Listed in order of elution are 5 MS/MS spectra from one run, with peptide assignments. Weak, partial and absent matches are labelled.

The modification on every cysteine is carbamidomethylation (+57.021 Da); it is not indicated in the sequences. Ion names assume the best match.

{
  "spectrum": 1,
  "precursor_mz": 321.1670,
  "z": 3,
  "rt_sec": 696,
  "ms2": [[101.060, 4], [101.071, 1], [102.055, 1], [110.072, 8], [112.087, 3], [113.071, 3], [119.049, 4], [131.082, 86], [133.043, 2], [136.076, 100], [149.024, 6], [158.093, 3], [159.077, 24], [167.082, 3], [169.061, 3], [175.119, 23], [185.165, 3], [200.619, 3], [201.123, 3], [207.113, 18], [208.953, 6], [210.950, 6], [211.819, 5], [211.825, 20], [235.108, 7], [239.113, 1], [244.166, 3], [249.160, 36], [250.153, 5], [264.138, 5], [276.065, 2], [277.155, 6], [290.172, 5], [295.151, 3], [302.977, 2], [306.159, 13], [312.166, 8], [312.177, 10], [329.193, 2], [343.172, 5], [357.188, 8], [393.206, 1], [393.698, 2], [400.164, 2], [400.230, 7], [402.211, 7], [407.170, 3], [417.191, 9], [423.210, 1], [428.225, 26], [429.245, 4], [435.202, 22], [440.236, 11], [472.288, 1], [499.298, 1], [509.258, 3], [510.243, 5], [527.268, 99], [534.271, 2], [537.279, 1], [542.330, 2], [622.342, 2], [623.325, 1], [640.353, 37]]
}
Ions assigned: 101.071 -> imm Q, 110.072 -> imm H, 112.087 -> imm R-NH3, 131.082 -> a2, 136.076 -> imm Y, 158.093 -> y1-NH3, 159.077 -> b2, 175.119 -> y1, 201.123 -> internal-LS, 207.113 -> internal-AY-CO, 235.108 -> internal-AY, 249.160 -> internal-YL-CO, 264.138 -> y4++, 277.155 -> internal-YL, 295.151 -> y2-NH3, 312.166 -> y5-NH3++, 312.177 -> y2, 393.206 -> y6-H2O++, 393.698 -> y6-NH3++, 402.211 -> y6++, 423.210 -> y3-NH3, 440.236 -> y3, 509.258 -> y4-H2O, 510.243 -> y4-NH3, 527.268 -> y4, 622.342 -> y5-H2O, 623.325 -> y5-NH3, 640.353 -> y5
Peptide call: SAYLSQHR
Certainty: 0.99

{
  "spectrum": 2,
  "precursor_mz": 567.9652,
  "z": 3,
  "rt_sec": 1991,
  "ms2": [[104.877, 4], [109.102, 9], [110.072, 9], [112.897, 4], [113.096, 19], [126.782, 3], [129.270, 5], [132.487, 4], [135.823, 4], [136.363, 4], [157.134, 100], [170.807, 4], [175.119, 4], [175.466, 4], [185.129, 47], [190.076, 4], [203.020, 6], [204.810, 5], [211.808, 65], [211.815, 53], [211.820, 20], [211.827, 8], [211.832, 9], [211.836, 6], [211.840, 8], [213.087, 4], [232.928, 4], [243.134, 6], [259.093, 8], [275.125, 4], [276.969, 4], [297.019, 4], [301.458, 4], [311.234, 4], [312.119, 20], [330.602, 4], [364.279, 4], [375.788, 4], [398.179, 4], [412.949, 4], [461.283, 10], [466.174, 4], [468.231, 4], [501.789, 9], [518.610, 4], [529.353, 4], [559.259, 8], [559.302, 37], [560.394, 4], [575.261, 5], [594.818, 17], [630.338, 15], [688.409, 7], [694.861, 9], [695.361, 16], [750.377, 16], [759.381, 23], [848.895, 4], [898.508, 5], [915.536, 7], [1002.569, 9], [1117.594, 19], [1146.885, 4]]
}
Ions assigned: 157.134 -> a2, 185.129 -> b2, 243.134 -> internal-LE, 259.093 -> internal-EE, 461.283 -> y4, 501.789 -> y10++, 559.302 -> y11++, 594.818 -> y12++, 630.338 -> y13++, 688.409 -> y6, 694.861 -> y14++, 750.377 -> y15-H2O++, 759.381 -> y15++, 898.508 -> y9-NH3, 915.536 -> y9, 1002.569 -> y10, 1117.594 -> y11
Peptide call: ALEEAAN[Deamidated]SGGLNLSARK
Certainty: 0.99

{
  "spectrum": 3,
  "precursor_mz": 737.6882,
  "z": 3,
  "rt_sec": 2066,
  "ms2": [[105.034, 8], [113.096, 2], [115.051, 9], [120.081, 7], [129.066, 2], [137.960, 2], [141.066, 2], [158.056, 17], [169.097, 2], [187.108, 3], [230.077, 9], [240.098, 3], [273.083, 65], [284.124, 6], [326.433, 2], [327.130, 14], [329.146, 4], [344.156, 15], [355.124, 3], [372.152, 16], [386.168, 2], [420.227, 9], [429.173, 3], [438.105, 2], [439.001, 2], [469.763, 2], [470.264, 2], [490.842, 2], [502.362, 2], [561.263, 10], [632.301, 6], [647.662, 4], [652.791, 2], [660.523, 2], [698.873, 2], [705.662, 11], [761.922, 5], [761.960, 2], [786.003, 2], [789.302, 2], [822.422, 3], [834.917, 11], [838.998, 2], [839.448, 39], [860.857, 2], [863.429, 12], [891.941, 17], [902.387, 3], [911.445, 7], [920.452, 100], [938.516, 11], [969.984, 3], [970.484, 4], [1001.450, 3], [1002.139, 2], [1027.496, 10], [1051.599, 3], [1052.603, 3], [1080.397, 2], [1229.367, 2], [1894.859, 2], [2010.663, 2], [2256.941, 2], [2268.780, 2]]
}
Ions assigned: 115.051 -> internal-GG, 158.056 -> b1, 273.083 -> b2, 329.146 -> internal-DVGG, 344.156 -> a3, 355.124 -> b3-NH3, 372.152 -> b3, 420.227 -> y8++, 429.173 -> b4, 469.763 -> y9++, 470.264 -> internal-QELV, 822.422 -> y8-NH3, 834.917 -> y16++, 839.448 -> y8, 863.429 -> y17++, 891.941 -> y18++, 911.445 -> y19-H2O++, 920.452 -> y19++, 938.516 -> y9, 969.984 -> y20++, 970.484 -> y20++ isotope, 1027.496 -> y21++, 1051.599 -> y10, 1052.603 -> y10 isotope
Peptide call: [Carbamyl]-NDVGGGGSESQELVPRPGGNNK
Certainty: 0.90

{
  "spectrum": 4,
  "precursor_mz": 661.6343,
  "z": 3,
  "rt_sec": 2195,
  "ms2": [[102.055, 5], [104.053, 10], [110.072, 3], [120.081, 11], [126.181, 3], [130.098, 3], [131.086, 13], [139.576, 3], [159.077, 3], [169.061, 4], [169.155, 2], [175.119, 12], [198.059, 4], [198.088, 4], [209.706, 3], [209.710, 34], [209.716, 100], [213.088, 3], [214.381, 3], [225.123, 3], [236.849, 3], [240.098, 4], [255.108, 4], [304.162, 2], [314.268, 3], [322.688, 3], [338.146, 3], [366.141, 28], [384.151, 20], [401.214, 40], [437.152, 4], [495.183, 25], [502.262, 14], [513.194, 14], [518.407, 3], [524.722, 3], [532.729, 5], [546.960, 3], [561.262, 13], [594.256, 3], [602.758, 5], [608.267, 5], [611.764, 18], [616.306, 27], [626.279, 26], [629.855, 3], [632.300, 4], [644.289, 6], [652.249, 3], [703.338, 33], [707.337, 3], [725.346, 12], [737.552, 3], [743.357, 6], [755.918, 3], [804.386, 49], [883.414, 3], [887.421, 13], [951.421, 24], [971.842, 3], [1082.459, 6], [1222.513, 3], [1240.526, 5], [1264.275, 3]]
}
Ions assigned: 102.055 -> a1, 104.053 -> imm M, 159.077 -> a2, 169.061 -> b2-H2O, 175.119 -> y1, 304.162 -> y2, 384.151 -> b5-H2O, 401.214 -> y3, 437.152 -> internal-GTMM[Oxidation], 502.262 -> y4, 513.194 -> b6-H2O, 532.729 -> y9-H2O++, 611.764 -> y11-H2O++, 616.306 -> y5, 626.279 -> b7-H2O, 644.289 -> b7, 703.338 -> y6, 725.346 -> b8-H2O, 743.357 -> b8, 804.386 -> y7, 883.414 -> b10-H2O, 887.421 -> y8-CH4SO, 951.421 -> y8, 1082.459 -> y9, 1222.513 -> y11-H2O, 1240.526 -> y11
Peptide call: EGGGTELVGTMM[Oxidation]TSNTPER
Certainty: 0.98

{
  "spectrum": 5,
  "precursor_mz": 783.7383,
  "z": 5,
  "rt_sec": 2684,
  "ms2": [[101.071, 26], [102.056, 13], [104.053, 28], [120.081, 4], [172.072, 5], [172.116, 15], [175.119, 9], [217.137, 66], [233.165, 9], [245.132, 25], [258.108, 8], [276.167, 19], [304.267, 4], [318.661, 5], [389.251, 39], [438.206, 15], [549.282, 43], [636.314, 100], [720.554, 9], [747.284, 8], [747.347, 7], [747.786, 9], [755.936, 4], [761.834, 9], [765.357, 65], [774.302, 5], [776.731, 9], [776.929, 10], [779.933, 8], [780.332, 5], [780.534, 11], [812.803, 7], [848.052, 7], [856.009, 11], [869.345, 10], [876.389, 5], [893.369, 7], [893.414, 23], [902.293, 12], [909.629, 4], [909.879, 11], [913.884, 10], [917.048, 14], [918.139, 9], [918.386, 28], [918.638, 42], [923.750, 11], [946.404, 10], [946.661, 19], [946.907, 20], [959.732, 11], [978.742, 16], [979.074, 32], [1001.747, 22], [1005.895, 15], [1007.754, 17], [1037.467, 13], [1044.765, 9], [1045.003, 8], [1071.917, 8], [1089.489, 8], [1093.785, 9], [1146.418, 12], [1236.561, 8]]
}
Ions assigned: 101.071 -> imm Q, 102.056 -> imm E, 104.053 -> imm M, 175.119 -> y1, 217.137 -> a2, 245.132 -> b2, 258.108 -> internal-QE, 276.167 -> y2, 318.661 -> y5++, 389.251 -> y3, 438.206 -> y7-H2O++, 549.282 -> y4, 636.314 -> y5, 747.347 -> y6-H2O, 765.357 -> y6, 779.933 -> prec-H2O^5, 812.803 -> b14++, 848.052 -> y23+++, 869.345 -> b15++, 876.389 -> y7-NH3, 893.369 -> b24+++, 893.414 -> y7, 917.048 -> b25+++, 959.732 -> b26+++, 978.742 -> b27+++, 979.074 -> b27+++ isotope, 1005.895 -> b18++, 1007.754 -> b28+++, 1037.467 -> y9, 1146.418 -> b10, 1236.561 -> y11
Peptide call: MLDACSHSEDPEHDISGEMNATHIAQGSQESCITR with an M+1 precursor
Certainty: 0.60
Next best: MLDACSHSEDPEHDISGEMN[Deamidated]ATHIAQGSQESCITR [0.25]
A deamidated peptide is hard to tell from a heavier isotope of the unmodified one.

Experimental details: The sample originates from Homo sapiens. The sample: strain: U2OS; material: cells; extract: SUMO-modified peptides enriched; method: Q Exactive HF, fractionated; fraction: fraction 2. Protein cleavage by trypsin. MS/MS fragmentation: HCD.